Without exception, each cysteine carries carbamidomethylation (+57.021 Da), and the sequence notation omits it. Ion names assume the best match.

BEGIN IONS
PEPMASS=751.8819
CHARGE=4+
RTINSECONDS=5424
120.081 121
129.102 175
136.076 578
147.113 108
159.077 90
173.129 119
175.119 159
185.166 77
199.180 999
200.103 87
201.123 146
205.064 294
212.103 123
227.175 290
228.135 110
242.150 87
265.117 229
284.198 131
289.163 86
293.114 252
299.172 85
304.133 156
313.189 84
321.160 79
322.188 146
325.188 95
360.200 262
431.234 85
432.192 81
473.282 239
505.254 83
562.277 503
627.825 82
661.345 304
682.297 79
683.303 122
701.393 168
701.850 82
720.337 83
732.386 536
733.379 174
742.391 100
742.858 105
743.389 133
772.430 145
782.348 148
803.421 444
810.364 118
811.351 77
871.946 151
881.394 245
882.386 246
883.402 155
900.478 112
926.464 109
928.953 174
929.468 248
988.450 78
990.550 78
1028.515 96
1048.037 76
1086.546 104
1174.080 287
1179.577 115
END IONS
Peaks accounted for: [(175.119, "y1"), (505.254, "y4"), (562.277, "y5"), (661.345, "y6"), (732.386, "y7"), (803.421, "y8"), (1174.080, "y23(2+)"), (227.175, "b2"), (284.198, "b3"), (431.234, "b4"), (199.180, "a2"), (228.135, "int. AVG"), (242.150, "int. ALG"), (299.172, "int. NLA"), (304.133, "int. GM[+15.9949]V"), (325.188, "int. VQP"), (432.192, "int. GM[+15.9949]VQ")]
Possible peptides:
1. LIGM[+15.9949]VQPALGEHEDKGGEPNLAAVGCLGR [fairly confident]
Modifications: oxidation on M4
Calculated mass: 3003.4906 Da
Share of listed intensity explained: 39%
Cleavages seen: 10 of 28

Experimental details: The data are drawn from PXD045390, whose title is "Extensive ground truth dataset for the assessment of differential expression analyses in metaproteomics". Protein cleavage by trypsin. Fragment spectra were generated by HCD and measured on Orbitrap Exploris 480.